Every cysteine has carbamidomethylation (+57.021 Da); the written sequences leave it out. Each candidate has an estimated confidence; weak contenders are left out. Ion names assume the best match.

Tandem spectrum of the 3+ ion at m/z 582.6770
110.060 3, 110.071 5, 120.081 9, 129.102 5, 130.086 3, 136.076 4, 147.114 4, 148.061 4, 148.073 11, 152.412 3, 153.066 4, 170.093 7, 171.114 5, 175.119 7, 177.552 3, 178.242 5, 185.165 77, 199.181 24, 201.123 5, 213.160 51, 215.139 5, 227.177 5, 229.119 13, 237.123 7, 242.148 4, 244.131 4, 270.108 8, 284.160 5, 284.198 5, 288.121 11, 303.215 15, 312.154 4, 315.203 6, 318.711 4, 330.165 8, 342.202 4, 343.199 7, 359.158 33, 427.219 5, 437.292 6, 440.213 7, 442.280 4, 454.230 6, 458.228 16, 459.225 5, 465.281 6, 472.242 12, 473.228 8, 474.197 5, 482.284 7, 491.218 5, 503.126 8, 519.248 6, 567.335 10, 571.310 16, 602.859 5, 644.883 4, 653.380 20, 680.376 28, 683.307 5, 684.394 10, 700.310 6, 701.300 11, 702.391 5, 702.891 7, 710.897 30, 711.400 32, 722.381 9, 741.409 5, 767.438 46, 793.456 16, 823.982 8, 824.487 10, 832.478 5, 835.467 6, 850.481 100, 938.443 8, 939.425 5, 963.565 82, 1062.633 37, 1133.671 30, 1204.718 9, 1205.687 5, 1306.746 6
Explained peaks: {"147.114": "y1", "303.215": "y2", "680.376": "y5", "793.456": "y6", "850.481": "y7", "963.565": "y8", "482.284": "y8 2+", "1062.633": "y9", "1133.671": "y10", "567.335": "y10 2+", "1204.718": "y11", "602.859": "y11 2+", "653.380": "y12 2+", "710.897": "y13 2+", "767.438": "y14 2+", "823.982": "y15 2+", "213.160": "b2", "684.394": "b7", "129.102": "y1-H2O", "130.086": "y1-NH3", "832.478": "y7-H2O", "185.165": "a2", "171.114": "internal-AV", "199.181": "internal-LI-CO", "201.123": "internal-ID-CO", "227.177": "internal-LI", "229.119": "internal-ID", "242.148": "internal-AAV", "244.131": "internal-TAA", "270.108": "internal-DTA-H2O", "284.198": "internal-AVL", "288.121": "internal-DTA", "312.154": "internal-IDT-H2O", "330.165": "internal-IDT", "342.202": "internal-LID", "343.199": "internal-TAAV", "359.158": "internal-DTAA", "136.076": "imm Y", "711.400": "y13 2+ iso1", "824.487": "y15 2+ iso1"}
Call: VLIDTAAVLGLVYDRK
Estimated confidence: 0.99
Modifications: none | Molecular formula: C80H136N20O23 | Theoretical neutral mass: 1745.0087 Da | Error: +0.3 ppm | Matched intensity: 73% | Bond coverage: 13 of 15 | From protein: Delta(9)-fatty-acid desaturase fat-7 (fat-7, G5EGH6)

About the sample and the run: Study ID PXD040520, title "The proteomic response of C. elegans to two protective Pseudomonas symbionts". Taxon: Caenorhabditis elegans. About 1,500 worms per replicate were lysed with SDS/guanidinium buffer, sonicated with glass beads, reduced, alkylated and digested by SP3. Label-free DDA HCD nanoLC-MS/MS used a 2 h gradient on a 50 cm C18 column with an Orbitrap Fusion Lumos. Sample conditions: material: whole body; genotype: wild type; treatment: Escherichia coli OP50 (control); time: 12 h post L4 (young adult); medium: peptone-free medium plates. Digested with trypsin. For these measurements the instrument was Orbitrap Fusion Lumos and fragmentation was done by HCD.